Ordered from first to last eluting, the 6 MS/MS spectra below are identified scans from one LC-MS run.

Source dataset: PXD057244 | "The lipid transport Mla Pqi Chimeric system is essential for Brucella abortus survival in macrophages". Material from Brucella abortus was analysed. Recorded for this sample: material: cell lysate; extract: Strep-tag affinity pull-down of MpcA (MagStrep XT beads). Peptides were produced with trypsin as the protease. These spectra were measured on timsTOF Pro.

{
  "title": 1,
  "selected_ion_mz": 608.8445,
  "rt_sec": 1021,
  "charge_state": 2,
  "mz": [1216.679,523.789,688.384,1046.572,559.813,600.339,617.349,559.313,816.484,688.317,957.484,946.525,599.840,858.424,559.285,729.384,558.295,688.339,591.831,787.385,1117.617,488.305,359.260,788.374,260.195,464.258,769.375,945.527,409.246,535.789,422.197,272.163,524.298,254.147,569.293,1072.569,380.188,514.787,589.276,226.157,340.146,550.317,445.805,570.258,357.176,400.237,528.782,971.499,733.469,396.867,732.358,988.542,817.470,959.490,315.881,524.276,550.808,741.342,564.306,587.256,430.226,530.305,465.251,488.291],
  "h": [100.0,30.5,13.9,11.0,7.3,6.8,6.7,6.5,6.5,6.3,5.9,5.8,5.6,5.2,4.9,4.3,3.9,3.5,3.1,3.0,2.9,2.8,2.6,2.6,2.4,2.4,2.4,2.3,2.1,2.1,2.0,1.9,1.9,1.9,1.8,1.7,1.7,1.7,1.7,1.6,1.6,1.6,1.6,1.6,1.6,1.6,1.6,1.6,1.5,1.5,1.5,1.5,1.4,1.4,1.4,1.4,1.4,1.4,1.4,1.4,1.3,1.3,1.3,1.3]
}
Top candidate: VATEKAEEVLK
Reliability: 99%
PTMs: none | Molecular formula: C53H93N13O19 | Calculated monoisotopic mass: 1215.6711 Da | Intensity explained: 74% | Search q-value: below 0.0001 | Protein match: enoyl-CoA hydratase (fadB, Q578S1) | Protein positions: 422-432 | Residues whose order the peaks leave open: none
Fragment matches: 254.147 b3-H2O | 260.195 y2 | 272.163 b3 | 359.260 y3 | 400.237 y7-NH3 2+ | 430.226 int(ATEK) | 464.258 y8-H2O 2+ | 488.305 y4 | 514.787 y9-H2O 2+ | 523.789 y9 2+ | 535.789 b10 2+ | 559.313 y10 2+ | 559.813 y10 2+ isotope | 599.840 precursor-H2O 2+ | 600.339 b6 | 617.349 y5 | 688.384 y6 | 729.384 b7 | 816.484 y7 | 858.424 b8 | 945.527 y8 | 957.484 b9 | 1046.572 y9 | 1117.617 y10 | 1216.679 precursor

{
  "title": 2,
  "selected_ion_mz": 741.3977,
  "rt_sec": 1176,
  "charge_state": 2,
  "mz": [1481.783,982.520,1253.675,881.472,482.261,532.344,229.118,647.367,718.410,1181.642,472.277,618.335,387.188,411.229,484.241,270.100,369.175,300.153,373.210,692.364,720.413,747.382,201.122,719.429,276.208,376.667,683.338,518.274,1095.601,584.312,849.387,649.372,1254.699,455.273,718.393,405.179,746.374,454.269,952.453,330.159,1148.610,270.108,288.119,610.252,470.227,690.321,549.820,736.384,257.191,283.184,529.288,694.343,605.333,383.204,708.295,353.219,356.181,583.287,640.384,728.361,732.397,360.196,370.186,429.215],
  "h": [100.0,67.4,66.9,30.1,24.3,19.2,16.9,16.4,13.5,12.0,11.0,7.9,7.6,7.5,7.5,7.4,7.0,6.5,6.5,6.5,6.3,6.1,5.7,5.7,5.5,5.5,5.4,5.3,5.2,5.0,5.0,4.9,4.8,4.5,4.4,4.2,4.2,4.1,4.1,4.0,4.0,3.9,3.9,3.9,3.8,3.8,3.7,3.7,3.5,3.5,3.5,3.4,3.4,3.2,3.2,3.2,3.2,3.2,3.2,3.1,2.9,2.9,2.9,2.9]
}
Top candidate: VEASITYADGTVKK
Reliability: 99%
PTMs: none | Molecular formula: C65H108N16O23 | Calculated monoisotopic mass: 1480.7773 Da | Intensity explained: 68% | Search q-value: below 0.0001 | Protein match: Aconitate hydratase (acnA, Q57FS8) | Protein positions: 851-864 | Residues whose order the peaks leave open: V1-E2, G10-K14
Fragment matches: 201.122 a2 | 229.118 b2 | 270.108 int(EAS-H2O) | 288.119 int(EAS) | 300.153 b3 | 369.175 b4-H2O | 373.210 int(ASIT) | 387.188 b4 | 482.261 b5-H2O | 532.344 y5 | 618.335 y12-H2O 2+ | 647.367 y6 | 683.338 y13-NH3 2+ | 718.410 y7 | 732.397 precursor-H2O 2+ | 746.374 b7-H2O | 881.472 y8 | 982.520 y9 | 1095.601 y10 | 1253.675 y12 | 1481.783 precursor

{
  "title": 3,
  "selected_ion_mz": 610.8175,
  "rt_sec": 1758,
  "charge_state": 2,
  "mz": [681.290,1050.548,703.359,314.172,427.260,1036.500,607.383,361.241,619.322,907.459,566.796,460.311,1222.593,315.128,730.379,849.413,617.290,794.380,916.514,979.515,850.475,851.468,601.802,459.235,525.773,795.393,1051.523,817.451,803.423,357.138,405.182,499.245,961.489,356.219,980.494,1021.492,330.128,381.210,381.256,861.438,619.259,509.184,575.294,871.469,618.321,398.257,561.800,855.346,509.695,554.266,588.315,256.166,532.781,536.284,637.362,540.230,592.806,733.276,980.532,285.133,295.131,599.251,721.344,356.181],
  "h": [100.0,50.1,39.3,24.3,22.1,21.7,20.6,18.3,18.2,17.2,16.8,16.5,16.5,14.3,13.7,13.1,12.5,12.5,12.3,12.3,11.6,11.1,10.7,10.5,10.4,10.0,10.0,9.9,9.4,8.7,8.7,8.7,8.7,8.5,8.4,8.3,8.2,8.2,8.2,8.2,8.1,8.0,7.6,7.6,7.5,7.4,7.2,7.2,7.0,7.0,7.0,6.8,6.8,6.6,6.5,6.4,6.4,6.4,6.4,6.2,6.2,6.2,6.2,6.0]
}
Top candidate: AIELLGGEM[Oxidation]GSK
Reliability: 90%
PTMs: oxidation on M9 | Molecular formula: C51H89N13O19S | Calculated monoisotopic mass: 1219.6118 Da | Intensity explained: 30% | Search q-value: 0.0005 | Protein match: Fumarate hydratase class II (fumC, Q579Q3) | Protein positions: 114-125 | Residues whose order the peaks leave open: G6-K12
Fragment matches: 314.172 b3 | 356.219 int(IEL) | 427.260 b4 | 575.294 y11 2+ | 601.802 precursor-H2O 2+ | 617.290 y7-CH4SO | 681.290 y7 | 730.379 y8-CH4SO | 794.380 y8 | 907.459 y9 | 1036.500 y10

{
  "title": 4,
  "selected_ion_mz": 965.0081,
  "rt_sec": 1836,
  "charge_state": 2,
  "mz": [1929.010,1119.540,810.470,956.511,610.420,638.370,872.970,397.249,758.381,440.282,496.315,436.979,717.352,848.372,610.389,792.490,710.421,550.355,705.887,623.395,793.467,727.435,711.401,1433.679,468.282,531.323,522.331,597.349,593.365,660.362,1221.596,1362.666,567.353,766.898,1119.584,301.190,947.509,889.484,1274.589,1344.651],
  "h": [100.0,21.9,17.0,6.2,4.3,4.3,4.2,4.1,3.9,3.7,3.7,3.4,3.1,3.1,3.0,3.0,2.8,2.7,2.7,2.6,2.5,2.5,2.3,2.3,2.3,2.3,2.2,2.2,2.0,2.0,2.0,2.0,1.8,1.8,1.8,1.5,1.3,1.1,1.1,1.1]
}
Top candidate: SPVLVAAATPYTPAGKDDR
Reliability: 90%
PTMs: none | Molecular formula: C85H137N23O28 | Calculated monoisotopic mass: 1928.0003 Da | Intensity explained: 73% | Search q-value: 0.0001 | Protein match: UDP-N-acetylglucosamine--N-acetylmuramyl-(pentapeptide) pyrophosphoryl-undecaprenol N-acetylglucosamine transferase (murG, Q57C78) | Protein positions: 170-188 | Residues whose order the peaks leave open: S1-P2, V3-L4, A7-T9, P10-T12, P13-R19
Fragment matches: 397.249 b4 | 496.315 b5 | 567.353 b6 | 717.352 y14 2+ | 758.381 y7 | 766.898 y15 2+ | 810.470 b9 | 872.970 y17 2+ | 956.511 precursor-NH3 2+ | 1119.540 y10 | 1274.589 y12-NH3 | 1344.651 y13-H2O | 1362.666 y13 | 1433.679 y14 | 1929.010 precursor

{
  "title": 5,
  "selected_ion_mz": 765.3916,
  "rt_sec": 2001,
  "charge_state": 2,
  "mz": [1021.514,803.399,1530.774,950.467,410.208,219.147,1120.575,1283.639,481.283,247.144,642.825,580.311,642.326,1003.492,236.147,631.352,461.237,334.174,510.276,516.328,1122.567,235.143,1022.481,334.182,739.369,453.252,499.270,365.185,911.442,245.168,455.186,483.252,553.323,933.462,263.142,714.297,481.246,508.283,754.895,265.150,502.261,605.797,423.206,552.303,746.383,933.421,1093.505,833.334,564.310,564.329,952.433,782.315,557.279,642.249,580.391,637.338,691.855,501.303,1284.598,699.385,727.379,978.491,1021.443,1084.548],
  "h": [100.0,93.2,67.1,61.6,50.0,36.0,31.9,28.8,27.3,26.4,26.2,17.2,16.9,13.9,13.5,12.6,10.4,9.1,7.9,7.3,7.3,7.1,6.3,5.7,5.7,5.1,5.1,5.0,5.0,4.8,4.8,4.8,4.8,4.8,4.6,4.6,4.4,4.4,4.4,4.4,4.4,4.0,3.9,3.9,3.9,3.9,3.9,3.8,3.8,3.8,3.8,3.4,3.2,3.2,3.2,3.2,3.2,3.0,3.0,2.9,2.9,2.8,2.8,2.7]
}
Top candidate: FVYVAFGDDNKVR
Reliability: 99%
PTMs: none | Molecular formula: C71H104N18O20 | Calculated monoisotopic mass: 1528.7674 Da | Intensity explained: 66% | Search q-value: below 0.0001 | Protein match: Probable periplasmic serine endoprotease DegP-like (htrA, P0C114) | Protein positions: 195-207 | Residues whose order the peaks leave open: N10-R13
Fragment matches: 219.147 a2 | 247.144 b2 | 334.174 int(YVA) | 365.185 y6-NH3 2+ | 410.208 b3 | 481.246 int(YVAF) | 516.328 y4 | 580.311 b5 | 631.352 y5 | 642.326 y11 2+ | 642.825 y11 2+ isotope | 691.855 y12 2+ | 699.385 a6 | 727.379 b6 | 746.383 y6 | 803.399 y7 | 950.467 y8 | 1003.492 y9-H2O | 1021.514 y9 | 1120.575 y10 | 1283.639 y11

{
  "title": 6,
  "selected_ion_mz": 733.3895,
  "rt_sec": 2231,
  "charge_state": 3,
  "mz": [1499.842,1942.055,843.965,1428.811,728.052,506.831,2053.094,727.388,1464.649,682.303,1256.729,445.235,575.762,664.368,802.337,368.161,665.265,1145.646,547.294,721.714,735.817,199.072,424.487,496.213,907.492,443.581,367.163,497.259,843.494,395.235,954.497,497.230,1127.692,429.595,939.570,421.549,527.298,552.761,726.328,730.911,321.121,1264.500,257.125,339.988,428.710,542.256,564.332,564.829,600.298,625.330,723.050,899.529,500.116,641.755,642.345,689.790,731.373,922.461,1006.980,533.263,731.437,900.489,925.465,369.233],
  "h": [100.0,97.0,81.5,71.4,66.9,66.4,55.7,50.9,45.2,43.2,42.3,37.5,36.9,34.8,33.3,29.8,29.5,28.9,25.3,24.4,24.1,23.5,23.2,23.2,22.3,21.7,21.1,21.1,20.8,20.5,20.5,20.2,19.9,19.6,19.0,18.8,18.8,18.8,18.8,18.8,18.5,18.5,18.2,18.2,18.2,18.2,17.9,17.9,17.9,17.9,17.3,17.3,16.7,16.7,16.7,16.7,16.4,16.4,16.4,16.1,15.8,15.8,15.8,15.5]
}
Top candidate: QQQQWATAEDGKAALLQIAK
Reliability: 90%
PTMs: none | Molecular formula: C96H156N28O31 | Calculated monoisotopic mass: 2197.1491 Da | Intensity explained: 38% | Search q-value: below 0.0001 | Protein match: Twin-arginine translocation signal domain protein (BruAb1_0518, Q57EM5) | Protein positions: 133-152 | Residues whose order the peaks leave open: Q4-W5, T7-A8, G11-K20
Fragment matches: 257.125 b2 | 368.161 b3-NH3 | 496.213 b4-NH3 | 506.831 y10 2+ | 564.332 y11 2+ | 564.829 y11 2+ isotope | 682.303 b5-NH3 | 727.388 precursor-H2O 3+ | 907.492 y17 2+ | 925.465 b17-H2O 2+ | 1127.692 y11 | 1256.729 y12 | 1428.811 y14 | 1499.842 y15 | 1942.055 y18 | 2053.094 y19-NH3